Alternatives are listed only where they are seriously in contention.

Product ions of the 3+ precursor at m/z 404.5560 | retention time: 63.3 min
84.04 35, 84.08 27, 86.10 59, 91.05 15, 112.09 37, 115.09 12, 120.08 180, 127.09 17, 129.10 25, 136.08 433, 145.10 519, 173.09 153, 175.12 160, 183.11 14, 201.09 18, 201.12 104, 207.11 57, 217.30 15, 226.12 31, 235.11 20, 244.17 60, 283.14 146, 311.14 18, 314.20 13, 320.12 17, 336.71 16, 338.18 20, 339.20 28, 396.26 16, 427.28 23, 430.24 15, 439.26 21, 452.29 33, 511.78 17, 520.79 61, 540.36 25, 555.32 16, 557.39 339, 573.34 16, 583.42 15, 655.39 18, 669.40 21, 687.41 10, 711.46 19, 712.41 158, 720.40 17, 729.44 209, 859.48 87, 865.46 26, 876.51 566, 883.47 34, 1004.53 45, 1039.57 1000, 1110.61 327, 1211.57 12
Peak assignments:
- 175.12: y1 +R
- 557.39: y4 +LIR
- 336.71: y5^2 +D
- 729.44: y6 +G
- 876.51: y7 +F
- 1039.57: y8 +Y
- 1110.61: y9 +A
- 173.09: b2 +TA
- 314.20: y2-NH3
- 427.28: y3-NH3
- 540.36: y4-NH3
- 655.39: y5-NH3
- 712.41: y6-NH3
- 859.48: y7-NH3
- 430.24: y7-NH3^2
- 511.78: y8-NH3^2
- 145.10: a2
- 207.11: AY-CO internal
- 235.11: AY internal
- 283.14: YF-CO internal
- 311.14: YF internal
- 320.12: FGD internal
- 86.10: imm(L/I)
- 112.09: imm(R-NH3)
- 120.08: imm(F)
- 136.08: imm(Y)
Best candidate: TAYFGDLIRR
Probability correct: 0.99
Modified residues: none
Precursor mass error: +0.3 ppm
Share of listed intensity explained: 85%
Backbone bonds with an ion: 7 of 9
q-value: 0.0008
Protein match: Trimethylguanosine synthase (TGS1, Q96RS0)
Position in protein: 839-848
Species: Homo sapiens
Residues the ladder does not order: L7-R9

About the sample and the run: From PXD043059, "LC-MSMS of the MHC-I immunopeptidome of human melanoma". The sample analysed here came from Homo sapiens. Recorded for this sample: extract: MHC class I immunoprecipitated peptides. These peptides were analyzed without prior protease digestion. The instrument in this experiment was orbitrap.